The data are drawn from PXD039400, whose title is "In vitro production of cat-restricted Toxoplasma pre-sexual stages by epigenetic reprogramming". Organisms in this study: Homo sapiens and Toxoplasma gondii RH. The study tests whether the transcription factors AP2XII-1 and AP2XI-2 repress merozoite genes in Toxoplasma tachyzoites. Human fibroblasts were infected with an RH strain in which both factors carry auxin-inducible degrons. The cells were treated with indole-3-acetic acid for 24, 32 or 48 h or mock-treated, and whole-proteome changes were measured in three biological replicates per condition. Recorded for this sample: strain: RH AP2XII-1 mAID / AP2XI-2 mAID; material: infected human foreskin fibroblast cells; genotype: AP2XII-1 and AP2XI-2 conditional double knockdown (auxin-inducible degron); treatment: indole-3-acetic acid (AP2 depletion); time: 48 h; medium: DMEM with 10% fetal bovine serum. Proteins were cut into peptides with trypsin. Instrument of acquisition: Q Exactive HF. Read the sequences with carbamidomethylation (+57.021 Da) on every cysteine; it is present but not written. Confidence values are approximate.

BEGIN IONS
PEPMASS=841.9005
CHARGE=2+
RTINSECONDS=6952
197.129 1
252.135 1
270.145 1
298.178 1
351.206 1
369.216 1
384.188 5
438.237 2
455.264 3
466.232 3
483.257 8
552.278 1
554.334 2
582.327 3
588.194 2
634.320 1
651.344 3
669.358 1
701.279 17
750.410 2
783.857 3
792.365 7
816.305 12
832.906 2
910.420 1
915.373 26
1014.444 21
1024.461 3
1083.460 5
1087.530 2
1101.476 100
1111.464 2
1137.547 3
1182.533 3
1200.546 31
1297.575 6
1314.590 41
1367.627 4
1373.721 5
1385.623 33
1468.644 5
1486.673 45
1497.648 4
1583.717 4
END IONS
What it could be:
- SIPARGSTNSYATDDK (30%)
- something else (70%)
Assigned peaks:
b(3)	298.178
b(4)-H2O	351.206
b(4)	369.216
b(6)	582.327
b(7)	669.358
p-H2O++	832.906
y(9)	1014.444
y(10)-H2O	1083.460
y(10)	1101.476
y(12)-NH3	1297.575
y(12)	1314.590
y(13)-H2O	1367.627
y(13)	1385.623